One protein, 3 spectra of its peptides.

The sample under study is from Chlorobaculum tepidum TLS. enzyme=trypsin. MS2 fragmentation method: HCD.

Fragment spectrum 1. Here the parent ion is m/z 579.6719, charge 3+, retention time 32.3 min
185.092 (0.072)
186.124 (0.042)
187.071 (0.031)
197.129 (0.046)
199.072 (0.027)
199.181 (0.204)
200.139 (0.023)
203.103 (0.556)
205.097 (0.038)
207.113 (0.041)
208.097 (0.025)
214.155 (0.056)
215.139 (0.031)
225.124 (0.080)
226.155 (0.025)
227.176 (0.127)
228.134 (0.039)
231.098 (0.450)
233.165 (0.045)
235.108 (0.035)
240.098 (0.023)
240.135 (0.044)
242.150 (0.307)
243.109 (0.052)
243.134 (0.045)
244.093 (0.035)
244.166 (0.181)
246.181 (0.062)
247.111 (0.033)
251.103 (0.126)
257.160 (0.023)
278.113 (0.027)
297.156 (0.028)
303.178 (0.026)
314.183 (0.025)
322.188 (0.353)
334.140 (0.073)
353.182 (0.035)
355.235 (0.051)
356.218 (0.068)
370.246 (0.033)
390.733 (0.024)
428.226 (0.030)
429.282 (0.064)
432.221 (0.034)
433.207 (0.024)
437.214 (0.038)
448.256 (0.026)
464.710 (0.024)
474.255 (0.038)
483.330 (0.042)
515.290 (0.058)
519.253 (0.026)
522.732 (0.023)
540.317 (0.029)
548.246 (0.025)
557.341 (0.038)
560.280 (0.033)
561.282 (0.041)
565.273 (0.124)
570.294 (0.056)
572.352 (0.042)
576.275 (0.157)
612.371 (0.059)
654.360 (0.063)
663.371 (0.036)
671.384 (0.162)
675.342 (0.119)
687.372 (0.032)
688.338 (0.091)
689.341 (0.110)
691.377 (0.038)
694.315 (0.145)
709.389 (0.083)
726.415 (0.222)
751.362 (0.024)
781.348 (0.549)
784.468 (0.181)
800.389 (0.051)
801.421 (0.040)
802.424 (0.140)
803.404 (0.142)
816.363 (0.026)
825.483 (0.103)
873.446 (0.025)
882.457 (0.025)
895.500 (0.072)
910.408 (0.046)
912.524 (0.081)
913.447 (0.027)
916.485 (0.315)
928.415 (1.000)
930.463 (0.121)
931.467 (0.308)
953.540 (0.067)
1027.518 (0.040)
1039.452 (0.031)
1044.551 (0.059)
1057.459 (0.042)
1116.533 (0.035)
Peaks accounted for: y2 +PK = 244.166; y4 +GK = 429.282; y5 +Q = 557.341; y6 +N = 671.384; y7 +L = 784.468; y8 +Q = 912.524; b2 +KQ = 257.160; b3 +L = 370.246; b4 +L = 483.330; b5 +E = 612.371; b6 +N = 726.415; b7 +V = 825.483; b8 +Q = 953.540; y2-H2O = 226.155; y3-NH3 = 355.235; y5-NH3 = 540.317; y6-NH3 = 654.360; y8-NH3 = 895.500; y8-NH3^2 = 448.256; b2-NH3 = 240.135; b4-H2O^2 = 233.165; b6-NH3 = 709.389
Assignment: KQLLENVQLNQGKPK
Certainty: 0.99
Likely also present: LQLQVGSEQR, 2+, precursor 579.32. Ions: b2 = 242.150; y2 = 303.178; y3 = 432.221; y4 = 519.253; y5 = 576.275; y6 = 675.342; y7 = 803.404; y8 = 916.485; y9 = 1044.551

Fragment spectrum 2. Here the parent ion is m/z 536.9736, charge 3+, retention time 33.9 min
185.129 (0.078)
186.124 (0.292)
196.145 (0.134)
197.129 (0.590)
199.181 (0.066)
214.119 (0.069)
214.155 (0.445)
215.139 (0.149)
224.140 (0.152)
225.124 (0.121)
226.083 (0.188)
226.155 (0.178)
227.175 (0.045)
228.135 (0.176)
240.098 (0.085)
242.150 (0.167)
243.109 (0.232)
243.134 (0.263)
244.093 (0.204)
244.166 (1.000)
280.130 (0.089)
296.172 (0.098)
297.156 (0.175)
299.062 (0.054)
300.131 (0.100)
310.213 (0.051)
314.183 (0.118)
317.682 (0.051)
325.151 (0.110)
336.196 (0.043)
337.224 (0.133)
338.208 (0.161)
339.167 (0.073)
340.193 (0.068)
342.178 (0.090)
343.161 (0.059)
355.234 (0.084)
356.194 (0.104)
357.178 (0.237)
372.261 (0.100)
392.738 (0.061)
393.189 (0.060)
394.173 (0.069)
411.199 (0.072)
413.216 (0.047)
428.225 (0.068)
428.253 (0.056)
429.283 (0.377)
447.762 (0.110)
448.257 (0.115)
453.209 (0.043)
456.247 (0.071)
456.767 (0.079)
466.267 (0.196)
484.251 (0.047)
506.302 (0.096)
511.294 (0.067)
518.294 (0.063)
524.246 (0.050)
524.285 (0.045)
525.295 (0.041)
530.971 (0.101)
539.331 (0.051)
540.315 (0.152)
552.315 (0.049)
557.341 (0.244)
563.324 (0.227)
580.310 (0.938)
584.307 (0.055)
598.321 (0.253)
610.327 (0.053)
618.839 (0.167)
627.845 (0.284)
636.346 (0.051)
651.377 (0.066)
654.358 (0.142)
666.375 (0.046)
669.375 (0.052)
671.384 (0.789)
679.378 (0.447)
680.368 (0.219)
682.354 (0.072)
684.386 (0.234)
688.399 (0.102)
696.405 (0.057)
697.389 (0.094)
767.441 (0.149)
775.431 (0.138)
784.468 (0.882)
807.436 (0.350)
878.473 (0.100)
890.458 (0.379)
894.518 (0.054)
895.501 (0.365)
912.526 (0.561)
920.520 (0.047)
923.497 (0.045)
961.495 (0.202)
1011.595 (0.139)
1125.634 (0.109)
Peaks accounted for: y2 +PK = 244.166; y3 +K = 372.261; y4 +G = 429.283; y5 +Q = 557.341; y6 +N = 671.384; y6^2 = 336.196; y7 +L = 784.468; y7^2 = 392.738; y8 +Q = 912.526; y8^2 = 456.767; y9 +V = 1011.595; y9^2 = 506.302; y10 +N = 1125.634; y10^2 = 563.324; y11^2 +E = 627.845; y12^2 +L = 684.386; b2 +QL = 242.150; b3 +L = 355.234; b5 +EN = 598.321; b6 +V = 697.389; y2-H2O = 226.155; y5-NH3 = 540.315; y6-NH3 = 654.358; y7-NH3 = 767.441; y8-NH3 = 895.501; y8-NH3^2 = 448.257; y11-H2O^2 = 618.839; b2-H2O = 224.140; b2-NH3 = 225.124; b3-H2O = 337.224; b3-NH3 = 338.208; b4-H2O = 466.267; b5-H2O = 580.310; b6-H2O = 679.378; b6-NH3 = 680.368; b7-H2O = 807.436; b8-H2O = 920.520; a2 = 214.155; p-H2O^3 = 530.971; internal-GK = 186.124; internal-LL-CO = 199.181; internal-NV = 214.119; internal-LE-CO = 215.139; internal-EN-H2O = 226.083; internal-LL = 227.175; internal-VQ = 228.135; internal-NQ = 243.109; internal-LE = 243.134; internal-EN = 244.093; internal-NQG = 300.131; internal-QGK = 314.183; internal-ENV-H2O = 325.151; internal-LEN-H2O = 339.167; internal-NVQ = 342.178; internal-ENV = 343.161; internal-QLN = 356.194; internal-LEN = 357.178; internal-LNQG = 413.216; internal-NQGK = 428.225; internal-LENV = 456.247; internal-QLNQ = 484.251
Assignment: QLLENVQLNQGKPK
Certainty: 0.99

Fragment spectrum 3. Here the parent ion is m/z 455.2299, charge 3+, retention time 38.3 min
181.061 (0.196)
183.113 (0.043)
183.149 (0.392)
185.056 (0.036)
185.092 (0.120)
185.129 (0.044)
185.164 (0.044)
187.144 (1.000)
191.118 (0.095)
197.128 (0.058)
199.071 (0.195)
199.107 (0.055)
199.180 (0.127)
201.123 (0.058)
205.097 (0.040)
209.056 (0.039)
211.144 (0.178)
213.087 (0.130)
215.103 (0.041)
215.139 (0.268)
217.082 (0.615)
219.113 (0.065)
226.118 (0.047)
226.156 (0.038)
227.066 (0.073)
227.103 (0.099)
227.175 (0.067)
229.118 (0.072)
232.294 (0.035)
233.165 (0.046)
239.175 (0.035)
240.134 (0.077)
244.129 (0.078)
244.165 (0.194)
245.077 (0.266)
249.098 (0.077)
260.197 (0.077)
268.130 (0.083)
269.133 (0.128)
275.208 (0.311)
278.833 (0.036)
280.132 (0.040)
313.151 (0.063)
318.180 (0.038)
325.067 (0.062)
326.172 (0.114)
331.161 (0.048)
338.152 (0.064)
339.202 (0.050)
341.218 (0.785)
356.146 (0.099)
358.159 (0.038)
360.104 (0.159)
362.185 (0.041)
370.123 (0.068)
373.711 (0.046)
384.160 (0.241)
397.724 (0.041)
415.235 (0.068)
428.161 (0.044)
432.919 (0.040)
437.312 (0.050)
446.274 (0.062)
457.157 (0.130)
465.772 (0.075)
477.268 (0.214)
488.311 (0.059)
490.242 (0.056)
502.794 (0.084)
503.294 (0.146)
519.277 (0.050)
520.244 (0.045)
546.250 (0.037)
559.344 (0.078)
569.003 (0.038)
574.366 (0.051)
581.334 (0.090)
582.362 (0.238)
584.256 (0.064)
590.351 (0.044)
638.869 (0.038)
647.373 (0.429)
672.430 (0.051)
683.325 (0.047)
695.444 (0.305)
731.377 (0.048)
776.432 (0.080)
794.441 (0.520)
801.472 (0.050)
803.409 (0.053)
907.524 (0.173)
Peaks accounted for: y2 +KK = 275.208; y4 +SD = 477.268; y5 +L = 590.351; y6 +G = 647.373; y7 +F = 794.441; y7^2 = 397.724; y8 +L = 907.524; y9^2 +P = 502.794; b2 +DE = 245.077; b3 +D = 360.104; b4 +P = 457.157; y7-H2O = 776.432; b2-H2O = 227.066; a2 = 217.082; internal-SDK-H2O = 313.151; internal-LFG = 318.180; internal-DPL = 326.172; internal-SDK = 331.161; internal-PLFG = 415.235
Assignment: DEDPLFGLSDKK
Certainty: 0.99

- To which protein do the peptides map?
  Uncharacterized protein (CT1920, Q8KB69).

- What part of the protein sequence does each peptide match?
  DEDPLFGLSDKK (44-55), KQLLENVQLNQGKPK (157-171), QLLENVQLNQGKPK (158-171).

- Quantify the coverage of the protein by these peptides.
  Sequence coverage: 27/186 residues, 15%.